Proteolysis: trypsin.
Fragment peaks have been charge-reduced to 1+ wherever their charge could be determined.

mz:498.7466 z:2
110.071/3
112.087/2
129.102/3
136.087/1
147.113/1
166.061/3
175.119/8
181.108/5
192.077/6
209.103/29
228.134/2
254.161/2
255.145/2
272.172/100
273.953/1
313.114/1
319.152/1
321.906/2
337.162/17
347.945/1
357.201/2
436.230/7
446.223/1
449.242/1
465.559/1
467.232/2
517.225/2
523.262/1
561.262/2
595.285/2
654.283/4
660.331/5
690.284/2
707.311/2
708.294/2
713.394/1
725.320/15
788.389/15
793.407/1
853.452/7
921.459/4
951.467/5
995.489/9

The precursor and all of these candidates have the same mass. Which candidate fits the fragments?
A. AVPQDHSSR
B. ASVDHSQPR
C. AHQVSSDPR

(C)

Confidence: 0.99
Peaks accounted for: 110.07 [immonium H], 112.09 [immonium R-NH3], 175.12 [y1], 181.11 [a2], 209.10 [b2], 228.13 [internal-QV], 254.16 [y2-H2O], 255.15 [y2-NH3], 272.17 [y2], 319.15 [b3-H2O], 337.16 [b3], 436.23 [b4], 523.26 [b5], 561.26 [y5], 660.33 [y6], 707.31 [b7-H2O], 708.29 [b7-NH3], 725.32 [b7], 788.39 [y7]